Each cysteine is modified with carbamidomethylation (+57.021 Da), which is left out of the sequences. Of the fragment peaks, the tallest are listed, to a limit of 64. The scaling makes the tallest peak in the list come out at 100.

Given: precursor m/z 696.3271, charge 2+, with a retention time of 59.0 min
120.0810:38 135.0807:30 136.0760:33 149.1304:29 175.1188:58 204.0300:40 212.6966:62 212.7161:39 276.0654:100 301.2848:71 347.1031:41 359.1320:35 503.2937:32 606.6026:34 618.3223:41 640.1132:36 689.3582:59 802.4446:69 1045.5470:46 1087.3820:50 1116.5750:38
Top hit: CDAGWLADQTVR (prob. 99%)
Modified residues: only the fixed ones
Chemical formula: C58H90N18O20S
Precursor mass error: +7.0 ppm
Matched intensity: 49%
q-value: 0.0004
Neutral mass: 1390.640 Da
Specificity: one end was not made by the enzyme
Residues whose order the peaks leave open: C1-D2, G4-W5, Q9-V11
Fragment assignments:
mz,ion
175.1188,y1
276.0654,b2
347.1031,b3
503.2937,y4
618.3223,y5
689.3582,y6
802.4446,y7
1045.5470,y9
1116.5750,y10

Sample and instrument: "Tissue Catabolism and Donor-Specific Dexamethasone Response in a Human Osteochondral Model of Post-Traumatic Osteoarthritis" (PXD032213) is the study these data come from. The sample comes from Homo sapiens. Digested with trypsin. The fragmentation method was HCD, and the measurements were made on Q Exactive HF-X.